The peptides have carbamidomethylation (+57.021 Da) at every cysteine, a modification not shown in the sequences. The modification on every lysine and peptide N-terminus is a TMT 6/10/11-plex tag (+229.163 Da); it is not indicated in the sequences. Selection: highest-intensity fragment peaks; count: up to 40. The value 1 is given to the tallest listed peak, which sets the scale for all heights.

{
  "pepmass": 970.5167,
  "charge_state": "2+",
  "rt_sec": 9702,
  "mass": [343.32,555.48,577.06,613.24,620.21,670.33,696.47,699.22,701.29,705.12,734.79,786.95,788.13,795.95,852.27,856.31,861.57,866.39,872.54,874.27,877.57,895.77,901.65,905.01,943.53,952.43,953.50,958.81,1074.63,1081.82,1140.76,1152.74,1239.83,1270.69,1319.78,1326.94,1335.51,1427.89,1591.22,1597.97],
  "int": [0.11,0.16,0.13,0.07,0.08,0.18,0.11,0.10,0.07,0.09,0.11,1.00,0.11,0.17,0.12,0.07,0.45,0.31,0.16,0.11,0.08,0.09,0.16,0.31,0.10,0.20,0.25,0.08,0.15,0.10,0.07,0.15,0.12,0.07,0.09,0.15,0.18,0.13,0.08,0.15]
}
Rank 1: IVIDPVSQASSTYMSL
ID confidence: secure
Modified residues: only the fixed ones
Calculated monoisotopic mass: 1939.0175 Da
Mass error: +0.7 ppm
Share of listed intensity explained: 34%
Measured neutral mass: 1939.019 Da
Residues whose order the peaks leave open: V2-I3, P5-V6, M14-L16
Peak labels: 343.32 -> b1+, 555.48 -> b3+, 670.33 -> b4+, 701.29 -> y6+, 866.39 -> b6+, 953.50 -> b7+, 1074.63 -> y10+, 1081.82 -> b8+, 1152.74 -> b9+, 1239.83 -> b10+, 1270.69 -> y12+, 1326.94 -> b11+, 1427.89 -> b12+, 1591.22 -> b13+, 1597.97 -> y15+

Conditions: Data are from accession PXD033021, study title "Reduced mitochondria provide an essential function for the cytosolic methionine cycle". The sample is from Paratrimastix pyriformis. Experimental condition: material: cells; tmt channels: differential centrifugation subcellular fractions (LOPIT). Protein cleavage by trypsin. Mass spectrometer Orbitrap Fusion, fragmentation CID. Fragment masses are of low resolution, good to about 0.5 m/z.